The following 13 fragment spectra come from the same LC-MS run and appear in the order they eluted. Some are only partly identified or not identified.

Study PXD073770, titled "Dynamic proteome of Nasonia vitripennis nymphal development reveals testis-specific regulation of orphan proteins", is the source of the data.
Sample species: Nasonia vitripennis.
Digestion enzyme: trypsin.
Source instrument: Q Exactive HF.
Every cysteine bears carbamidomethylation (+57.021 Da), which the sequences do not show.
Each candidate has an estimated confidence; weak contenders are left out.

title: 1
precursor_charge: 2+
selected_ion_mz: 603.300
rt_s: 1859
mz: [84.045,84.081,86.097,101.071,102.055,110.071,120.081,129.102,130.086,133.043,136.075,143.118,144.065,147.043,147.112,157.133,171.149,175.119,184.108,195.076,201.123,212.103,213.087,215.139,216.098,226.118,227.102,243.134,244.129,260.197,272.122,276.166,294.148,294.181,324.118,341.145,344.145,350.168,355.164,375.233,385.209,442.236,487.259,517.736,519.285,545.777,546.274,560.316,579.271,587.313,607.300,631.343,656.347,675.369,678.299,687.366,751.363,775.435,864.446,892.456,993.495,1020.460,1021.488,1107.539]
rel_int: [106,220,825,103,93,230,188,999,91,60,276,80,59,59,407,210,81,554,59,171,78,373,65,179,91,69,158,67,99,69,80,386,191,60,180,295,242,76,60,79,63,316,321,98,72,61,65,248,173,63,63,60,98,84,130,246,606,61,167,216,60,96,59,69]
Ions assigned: y1-H2O = 129.10 | L/I immonium = 86.10 | y7 = 751.36 | y1 = 147.11 | b2 = 212.10 | b3 = 341.15 | y7-CH4SO = 687.37 | K-NH3 immonium = 84.08 | y2 = 294.15 | b3-NH3 = 324.12 | b2-NH3 = 195.08 | y8 = 864.45 | E-H2O immonium = 84.05 | E immonium = 102.06 | y1-NH3 = 130.09 | y5 = 607.30 | y10++ = 545.78 | y9 = 993.50 | a2 = 184.11
Assignment: NPEIGSEAIM(ox)K isolated at M+1
Probability: 0.99
PTMs: oxidation on M10
Elemental formula: C50H85N13O19S
Precursor neutral mass: 1204.585 Da (M+1 peak)

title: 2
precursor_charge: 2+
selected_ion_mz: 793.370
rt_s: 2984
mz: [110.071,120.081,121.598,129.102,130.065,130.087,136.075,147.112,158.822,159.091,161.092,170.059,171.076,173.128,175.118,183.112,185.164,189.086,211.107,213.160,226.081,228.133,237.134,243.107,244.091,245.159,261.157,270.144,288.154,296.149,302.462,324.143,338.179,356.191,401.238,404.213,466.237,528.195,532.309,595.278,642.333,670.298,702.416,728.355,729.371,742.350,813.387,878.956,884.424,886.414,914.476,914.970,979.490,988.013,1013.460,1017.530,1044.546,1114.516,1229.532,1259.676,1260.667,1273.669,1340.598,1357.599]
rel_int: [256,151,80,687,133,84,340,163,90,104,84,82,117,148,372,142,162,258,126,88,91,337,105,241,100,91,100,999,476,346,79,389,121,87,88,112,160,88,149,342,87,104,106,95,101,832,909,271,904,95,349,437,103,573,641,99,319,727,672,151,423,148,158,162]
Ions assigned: y6 = 813.39 | y7 = 884.42 | y5 = 742.35 | y9 = 1114.52 | y10 = 1229.53 | y8 = 1013.46 | y1 = 175.12 | y4 = 595.28 | Y immonium = 136.08 | b2 = 228.13 | int NQ = 243.11 | y11 = 1357.60 | y3 = 466.24 | F immonium = 120.08 | b2-NH3 = 211.11 | y2 = 338.18 | y11-H2O++ = 670.30 | int QD = 244.09 | b3 = 356.19
Assignment: LNQDTEAAFEQYR isolated at M+1
Probability: 0.99
PTMs: none
Elemental formula: C68H101N19O25
Precursor neutral mass: 1584.725 Da (M+1 peak)

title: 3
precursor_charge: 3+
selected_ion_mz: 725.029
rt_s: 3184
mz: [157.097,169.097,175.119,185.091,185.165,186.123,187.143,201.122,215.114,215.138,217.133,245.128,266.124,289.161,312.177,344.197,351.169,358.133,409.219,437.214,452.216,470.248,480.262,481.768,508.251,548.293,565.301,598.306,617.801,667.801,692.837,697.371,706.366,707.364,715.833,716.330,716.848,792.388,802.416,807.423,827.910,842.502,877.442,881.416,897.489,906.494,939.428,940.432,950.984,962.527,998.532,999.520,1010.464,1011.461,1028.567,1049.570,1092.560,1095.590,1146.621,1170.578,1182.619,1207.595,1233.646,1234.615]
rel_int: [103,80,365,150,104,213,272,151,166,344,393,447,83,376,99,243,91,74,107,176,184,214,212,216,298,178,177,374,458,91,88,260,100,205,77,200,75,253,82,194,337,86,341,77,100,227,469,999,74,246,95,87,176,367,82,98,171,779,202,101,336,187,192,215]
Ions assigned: y10 = 1095.59 | y5 = 598.31 | y1 = 175.12 | y17++ = 877.44 | y16++ = 827.91 | y11 = 1182.62 | y6 = 697.37 | y15++ = 792.39 | int PFV = 344.20 | y4 = 470.25 | y10++ = 548.29 | y8 = 897.49 | y13++ = 706.37 | y2 = 312.18 | y9 = 998.53 | y18++ = 950.98
Assignment: SSPFVAGDTQSPTSLVQSAHR isolated at M+1
Probability: 0.99
PTMs: none
Elemental formula: C92H146N28O33
Precursor neutral mass: 2172.065 Da (M+1 peak)

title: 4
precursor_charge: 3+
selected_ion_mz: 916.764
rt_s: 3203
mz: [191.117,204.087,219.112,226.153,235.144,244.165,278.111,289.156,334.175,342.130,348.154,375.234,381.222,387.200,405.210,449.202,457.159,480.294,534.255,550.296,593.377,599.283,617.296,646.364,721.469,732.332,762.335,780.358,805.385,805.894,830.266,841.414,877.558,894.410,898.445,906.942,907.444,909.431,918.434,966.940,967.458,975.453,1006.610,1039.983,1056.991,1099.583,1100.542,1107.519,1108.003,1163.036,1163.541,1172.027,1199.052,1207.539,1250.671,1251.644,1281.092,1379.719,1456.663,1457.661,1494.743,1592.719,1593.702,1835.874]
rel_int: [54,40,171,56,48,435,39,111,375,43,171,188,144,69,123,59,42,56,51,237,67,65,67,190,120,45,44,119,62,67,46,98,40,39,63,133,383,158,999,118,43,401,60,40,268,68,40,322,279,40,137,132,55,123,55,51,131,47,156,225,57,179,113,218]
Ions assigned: y16++ = 918.43 | y2 = 244.17 | y17++ = 975.45 | b3 = 334.18 | y19++ = 1107.52 | y18++ = 1056.99 | y16 = 1835.87 | y14-NH3 = 1592.72 | int FA = 219.11 | int FAE = 348.15 | y16-H2O++ = 909.43 | y3 = 381.22 | y20-NH3++ = 1163.54 | y20++ = 1172.03 | y22++ = 1281.09 | b4 = 405.21 | y21++ = 1207.54 | y6 = 721.47 | b7-H2O = 780.36 | y17-NH3++ = 966.94 | b4-H2O = 387.20 | y5 = 593.38 | b6-H2O = 617.30 | y14++ iso1 = 805.89 | y14++ = 805.39 | y9 = 1006.61 | int FAET = 449.20 | y13 = 1494.74 | y4 = 480.29 | y2-H2O = 226.15 | y11 = 1250.67 | y21-NH3++ = 1199.05 | y3++ = 191.12 | b5 = 534.26 | y12 = 1379.72 | int PED = 342.13 | int PEDD = 457.16 | y20-H2O++ = 1163.04 | y8 = 877.56 | b8-H2O = 894.41 | int YN = 278.11
Assignment: SVFAETYNPEDDEEDEGVKIVHPK isolated at M+1
Probability: 0.99
PTMs: none
Elemental formula: C120H179N29O45
Precursor neutral mass: 2747.270 Da (M+1 peak)

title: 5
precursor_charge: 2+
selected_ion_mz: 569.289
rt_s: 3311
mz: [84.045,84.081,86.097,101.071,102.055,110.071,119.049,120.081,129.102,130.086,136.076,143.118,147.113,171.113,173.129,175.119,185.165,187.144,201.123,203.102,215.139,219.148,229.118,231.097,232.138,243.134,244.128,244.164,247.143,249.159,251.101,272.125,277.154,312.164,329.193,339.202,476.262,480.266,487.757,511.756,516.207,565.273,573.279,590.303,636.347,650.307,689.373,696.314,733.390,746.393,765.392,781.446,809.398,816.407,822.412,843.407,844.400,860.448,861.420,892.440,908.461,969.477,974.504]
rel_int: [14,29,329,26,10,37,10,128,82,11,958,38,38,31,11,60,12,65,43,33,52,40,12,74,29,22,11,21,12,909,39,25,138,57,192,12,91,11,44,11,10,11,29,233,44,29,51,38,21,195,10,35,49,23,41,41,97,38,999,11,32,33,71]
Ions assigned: y8 = 861.42 | Y immonium = 136.08 | a2 = 249.16 | L/I immonium = 86.10 | y5 = 590.30 | y7 = 746.39 | y3 = 329.19 | b2 = 277.15 | F immonium = 120.08 | y8-NH3 = 844.40 | y4 = 476.26 | y9 = 974.50 | y1 = 175.12 | y3-NH3 = 312.16 | y6 = 689.37 | y9++ = 487.76 | int LN(deam)-CO = 201.12 | y5-NH3 = 573.28 | y2 = 232.14 | int N(deam)GV = 272.13 | int LN(deam) = 229.12
Assignment: YLN(deam)GVNFPGR
Probability: 0.99
PTMs: deamidation on N3
Elemental formula: C52H76N14O15
Precursor neutral mass: 1136.563 Da

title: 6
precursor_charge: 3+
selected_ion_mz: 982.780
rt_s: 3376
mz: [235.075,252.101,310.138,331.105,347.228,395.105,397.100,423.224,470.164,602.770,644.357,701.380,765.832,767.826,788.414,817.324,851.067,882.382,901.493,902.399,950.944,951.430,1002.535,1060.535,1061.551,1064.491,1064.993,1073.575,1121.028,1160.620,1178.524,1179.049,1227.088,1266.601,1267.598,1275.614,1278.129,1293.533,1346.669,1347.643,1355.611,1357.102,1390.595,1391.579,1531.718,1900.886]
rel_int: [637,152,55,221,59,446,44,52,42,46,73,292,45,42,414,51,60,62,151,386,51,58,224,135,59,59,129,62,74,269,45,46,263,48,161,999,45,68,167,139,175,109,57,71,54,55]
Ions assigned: y25++ = 1275.61 | b2 = 235.08 | b3 = 395.11 | y8 = 788.41 | y7 = 701.38 | y12 = 1160.62 | y24++ = 1227.09 | y10 = 1002.54 | b3-CH4SO = 331.11 | y26++ = 1355.61 | y14 = 1346.67 | y9 = 901.49 | y21++ iso1 = 1064.99 | y22++ = 1121.03 | y6 = 644.36 | y11 = 1073.58 | y21++ = 1064.49 | y3 = 347.23 | b27-H2O++ = 1390.60 | int PPD = 310.14 | int PPDI = 423.22 | b7 = 817.32 | y25-H2O++ = 1266.60
Assignment: SM(ox)CPPDIEVACHNAADSATISGPAESLK isolated at M+2
Probability: 0.99
PTMs: oxidation on M2
Elemental formula: C120H194N34O46S3
Precursor neutral mass: 2945.318 Da (M+2 peak)

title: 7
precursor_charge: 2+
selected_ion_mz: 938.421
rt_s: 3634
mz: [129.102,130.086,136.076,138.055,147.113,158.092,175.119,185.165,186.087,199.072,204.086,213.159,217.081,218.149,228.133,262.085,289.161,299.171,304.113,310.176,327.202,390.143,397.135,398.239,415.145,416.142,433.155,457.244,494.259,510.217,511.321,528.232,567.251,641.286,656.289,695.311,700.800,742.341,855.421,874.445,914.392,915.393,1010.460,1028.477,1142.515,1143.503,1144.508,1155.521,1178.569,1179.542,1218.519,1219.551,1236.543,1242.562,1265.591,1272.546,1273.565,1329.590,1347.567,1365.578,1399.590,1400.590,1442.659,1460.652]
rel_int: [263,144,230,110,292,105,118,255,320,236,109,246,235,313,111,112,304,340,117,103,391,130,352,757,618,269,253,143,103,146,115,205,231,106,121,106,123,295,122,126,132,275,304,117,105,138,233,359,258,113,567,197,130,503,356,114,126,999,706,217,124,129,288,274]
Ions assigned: y12 = 1329.59 | b4-H2O = 415.15 | y11 = 1242.56 | y10 = 1155.52 | y12-CH4SO = 1265.59 | y2 = 218.15 | y6 = 742.34 | y1 = 147.11 | y13 = 1442.66 | y1-H2O = 129.10 | y11-CH4SO = 1178.57 | b4 = 433.16 | b2-H2O = 199.07 | b2 = 217.08 | b5-H2O = 528.23 | y1-NH3 = 130.09 | y7 = 855.42 | y12-H2O++ = 656.29 | a3 = 304.11 | y5 = 641.29 | y4 = 494.26
Assignment: ESDTLSSGNELTM(ox)FEAK isolated at M+1
Probability: 0.99
PTMs: oxidation on M13
Elemental formula: C77H123N19O33S
Precursor neutral mass: 1874.827 Da (M+1 peak)

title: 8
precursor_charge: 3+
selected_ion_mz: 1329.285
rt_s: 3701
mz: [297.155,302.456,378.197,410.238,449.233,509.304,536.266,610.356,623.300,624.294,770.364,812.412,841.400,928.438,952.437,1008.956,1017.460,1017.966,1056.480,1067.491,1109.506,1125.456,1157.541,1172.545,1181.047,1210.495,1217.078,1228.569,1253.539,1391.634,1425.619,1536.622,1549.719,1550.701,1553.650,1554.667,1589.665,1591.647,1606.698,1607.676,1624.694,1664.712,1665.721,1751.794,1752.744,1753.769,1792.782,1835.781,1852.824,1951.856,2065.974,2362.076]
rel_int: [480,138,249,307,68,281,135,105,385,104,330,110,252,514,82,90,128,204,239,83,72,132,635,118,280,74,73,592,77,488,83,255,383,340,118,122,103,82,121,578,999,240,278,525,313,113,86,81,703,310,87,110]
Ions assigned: b16 = 1624.69 | y19 = 1852.82 | y12 = 1157.54 | y13 = 1228.57 | b16-NH3 = 1607.68 | y18 = 1751.79 | y10 = 928.44 | y14 = 1391.63 | int PAQ = 297.16 | y7 = 623.30 | y16 = 1549.72 | y8 = 770.36 | y20 = 1951.86 | int PAQL = 410.24 | int PAQLV = 509.30 | y24++ = 1181.05 | y17 iso1 = 1665.72 | b15-NH3 = 1536.62 | y9 = 841.40 | y4 = 378.20 | y17 = 1664.71 | y11 = 1056.48 | b20++ iso1 = 1017.97 | y6 = 536.27 | b20++ = 1017.46 | b15 iso1 = 1554.67 | b16-H2O = 1606.70 | y24-NH3++ = 1172.55 | b15 = 1553.65 | int PAQLVT = 610.36 | b20-NH3++ = 1008.96 | b18 = 1792.78 | b9 = 952.44 | y19-NH3 = 1835.78 | b11 = 1210.50 | y5 = 449.23
Assignment: QAGDKPPEEEEGSQAAPAQLVTSDGTYATQSAFSSASSGK isolated at M+1
Probability: 0.98
PTMs: none
Elemental formula: C166H258N46O68
Precursor neutral mass: 3984.833 Da (M+1 peak)

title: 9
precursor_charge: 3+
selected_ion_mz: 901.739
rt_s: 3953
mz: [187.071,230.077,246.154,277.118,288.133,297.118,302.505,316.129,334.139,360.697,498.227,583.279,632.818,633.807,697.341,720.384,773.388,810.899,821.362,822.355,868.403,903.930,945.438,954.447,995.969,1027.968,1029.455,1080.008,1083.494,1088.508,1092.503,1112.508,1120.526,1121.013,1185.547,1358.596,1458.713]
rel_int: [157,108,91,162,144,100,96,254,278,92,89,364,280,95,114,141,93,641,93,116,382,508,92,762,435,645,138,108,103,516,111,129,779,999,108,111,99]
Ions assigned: y20++ = 1120.53 | y17++ = 954.45 | y18++ = 1027.97 | y14++ = 810.90 | y20-CH4SO++ = 1088.51 | y16++ = 903.93 | y18-CH4SO++ = 995.97 | y15++ = 868.40 | y10++ = 583.28 | y11++ = 632.82 | b3 = 334.14 | b3-H2O = 316.13 | int FE = 277.12 | b2 = 187.07 | y6 = 720.38 | y12++ = 697.34 | int DN = 230.08 | y19-NH3++ = 1083.49 | y6++ = 360.70 | y17-H2O++ = 945.44 | y8++ = 498.23
Assignment: EGFEGQM(ox)TADNIEVGICDANGFRR isolated at M+1
Probability: 0.98
PTMs: oxidation on M7
Elemental formula: C111H172N34O41S2
Precursor neutral mass: 2702.195 Da (M+1 peak)

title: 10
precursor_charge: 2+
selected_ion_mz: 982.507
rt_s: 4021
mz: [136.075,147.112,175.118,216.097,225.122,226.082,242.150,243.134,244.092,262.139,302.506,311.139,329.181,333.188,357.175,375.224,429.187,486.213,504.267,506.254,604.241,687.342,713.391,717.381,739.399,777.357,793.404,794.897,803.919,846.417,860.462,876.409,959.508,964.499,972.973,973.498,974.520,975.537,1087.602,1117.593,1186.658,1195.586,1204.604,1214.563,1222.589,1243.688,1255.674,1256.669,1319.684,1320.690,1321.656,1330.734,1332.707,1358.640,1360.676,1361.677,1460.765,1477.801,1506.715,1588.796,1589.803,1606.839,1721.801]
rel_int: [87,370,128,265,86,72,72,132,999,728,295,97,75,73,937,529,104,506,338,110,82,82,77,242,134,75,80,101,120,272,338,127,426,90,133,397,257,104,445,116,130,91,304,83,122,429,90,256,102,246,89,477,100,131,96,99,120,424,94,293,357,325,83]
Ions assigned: b2 = 244.09 | b3 = 357.18 | y2 = 262.14 | y3 = 375.22 | b4 = 486.21 | y12 = 1330.73 | y9 = 1087.60 | y11 = 1243.69 | y8 = 959.51 | y13 = 1477.80 | prec-NH3++ = 973.50 | y1 = 147.11 | y14-NH3 = 1589.80 | y4 = 504.27 | y15++ = 860.46 | y14 = 1606.84 | b14 = 1588.80 | y7 = 846.42 | a2 = 216.10 | y6 = 717.38 | y13++ = 739.40 | int EL = 243.13 | y10 = 1186.66 | b8 = 876.41 | y13-NH3 = 1460.77 | y14++ = 803.92 | b10 = 1117.59 | b14++ = 794.90 | b12 iso1 = 1361.68 | b12 = 1360.68 | int EL-H2O = 225.12 | a3 = 329.18 | b2-H2O = 226.08
Assignment: NELEFSGVKIENVEIDK isolated at M+1
Probability: 0.99
PTMs: none
Elemental formula: C86H139N21O31
Precursor neutral mass: 1962.999 Da (M+1 peak)

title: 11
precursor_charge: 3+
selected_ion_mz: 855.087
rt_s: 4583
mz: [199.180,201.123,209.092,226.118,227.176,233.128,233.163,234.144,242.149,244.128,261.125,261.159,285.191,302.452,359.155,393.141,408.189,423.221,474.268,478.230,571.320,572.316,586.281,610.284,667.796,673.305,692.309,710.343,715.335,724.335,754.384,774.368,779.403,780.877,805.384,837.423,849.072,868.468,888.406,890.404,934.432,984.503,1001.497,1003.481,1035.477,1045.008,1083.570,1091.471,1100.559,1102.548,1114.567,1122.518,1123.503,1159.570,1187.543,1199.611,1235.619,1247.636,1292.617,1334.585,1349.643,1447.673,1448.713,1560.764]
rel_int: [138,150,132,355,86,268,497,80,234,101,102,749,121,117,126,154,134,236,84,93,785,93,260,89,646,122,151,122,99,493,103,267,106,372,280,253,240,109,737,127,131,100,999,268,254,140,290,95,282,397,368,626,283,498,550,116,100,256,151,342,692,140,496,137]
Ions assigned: y8 = 1001.50 | y7 = 888.41 | b11++ = 667.80 | y19++ = 1159.57 | b12++ = 724.34 | b13++ = 780.88 | y9 = 1114.57 | b2-H2O = 226.12 | b11 = 1334.59 | y6 = 774.37 | y4 = 586.28 | b14++ = 837.42 | y3 = 423.22 | b12 = 1447.67 | b13 = 1560.76 | b3 = 359.16 | b2 = 244.13 | b12-H2O++ = 715.34 | b8++ = 478.23 | b10++ = 610.28
Assignment: DKDDVERPTYDILINTSYFEK isolated at M+2
Probability: 0.99
PTMs: none
Elemental formula: C114H173N27O40
Precursor neutral mass: 2562.239 Da (M+2 peak)

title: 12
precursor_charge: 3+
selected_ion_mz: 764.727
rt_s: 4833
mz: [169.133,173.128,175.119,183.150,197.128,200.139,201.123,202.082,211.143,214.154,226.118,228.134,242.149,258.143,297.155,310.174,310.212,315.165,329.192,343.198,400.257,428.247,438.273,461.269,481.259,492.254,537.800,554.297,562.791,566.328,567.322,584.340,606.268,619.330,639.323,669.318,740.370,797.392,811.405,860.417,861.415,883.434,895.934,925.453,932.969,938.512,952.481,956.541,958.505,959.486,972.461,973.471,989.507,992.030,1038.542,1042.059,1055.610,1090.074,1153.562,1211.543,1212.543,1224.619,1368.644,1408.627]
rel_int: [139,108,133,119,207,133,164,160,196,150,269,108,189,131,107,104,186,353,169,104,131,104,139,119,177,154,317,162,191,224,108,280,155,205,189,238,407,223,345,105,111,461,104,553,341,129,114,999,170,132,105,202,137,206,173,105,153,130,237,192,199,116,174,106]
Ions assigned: y8 = 925.45 | y6 = 740.37 | y7 = 811.41 | b5 = 584.34 | y10 = 1153.56 | b5-H2O = 566.33 | y15-NH3++ = 797.39 | b2 = 242.15 | y5 = 639.32 | y13 = 1368.64 | y9 = 1038.54 | y3 = 329.19 | y4 = 492.25 | a2 = 214.15 | b4-H2O = 438.27 | y1 = 175.12 | int LGS = 258.14 | y11 = 1224.62 | b5-NH3 = 567.32 | b3 = 343.20
Assignment: QLTLQPQ(deam)LGSADLNATFYGPR isolated at M+1
Probability: 0.70
Runners-up: QLTLQPQLGSADLNATFYGPR isolated at M+2 (confidence 0.15)
Either deamidation, or the instrument picked a heavier isotope.
Precursor neutral mass: 2291.159 Da (M+1 peak)

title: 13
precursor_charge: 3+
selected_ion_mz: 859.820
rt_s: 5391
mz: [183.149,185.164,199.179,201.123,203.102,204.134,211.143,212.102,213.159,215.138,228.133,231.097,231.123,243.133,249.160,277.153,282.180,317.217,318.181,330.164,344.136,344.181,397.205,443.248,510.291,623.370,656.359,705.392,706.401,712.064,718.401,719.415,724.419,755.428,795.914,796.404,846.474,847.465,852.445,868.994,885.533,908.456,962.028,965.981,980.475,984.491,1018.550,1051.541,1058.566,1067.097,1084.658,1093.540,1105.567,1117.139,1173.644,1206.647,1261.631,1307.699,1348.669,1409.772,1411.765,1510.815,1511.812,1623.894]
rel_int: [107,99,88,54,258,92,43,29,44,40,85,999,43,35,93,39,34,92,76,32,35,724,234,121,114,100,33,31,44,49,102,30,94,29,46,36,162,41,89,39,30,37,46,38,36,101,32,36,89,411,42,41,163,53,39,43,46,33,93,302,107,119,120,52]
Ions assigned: b2 = 231.10 | b3 = 344.18 | y19++ = 1067.10 | y12 = 1409.77 | a2 = 203.10 | int PLAD = 397.21 | b4 = 443.25 | y13 iso1 = 1511.81 | y13 = 1510.82 | int PLADI = 510.29 | int PL-CO = 183.15 | int PLADIL = 623.37 | int IV-CO = 185.16 | b7 = 724.42 | y3 = 317.22 | y2 = 204.13 | y14 = 1623.89 | y17++ = 962.03 | b7-H2O = 706.40 | int IV = 213.16 | int PL = 211.14 | b22-NH3++ = 1206.65 | int LT = 215.14 | y15++ = 868.99 | int EI = 243.13 | int PLA = 282.18 | y12++ = 705.39 | int PN = 212.10
Assignment: TEIVPLADILTPNHFELELLLGK isolated at M+2
Probability: 0.99
PTMs: none
Elemental formula: C120H195N27O35
Precursor neutral mass: 2576.438 Da (M+2 peak)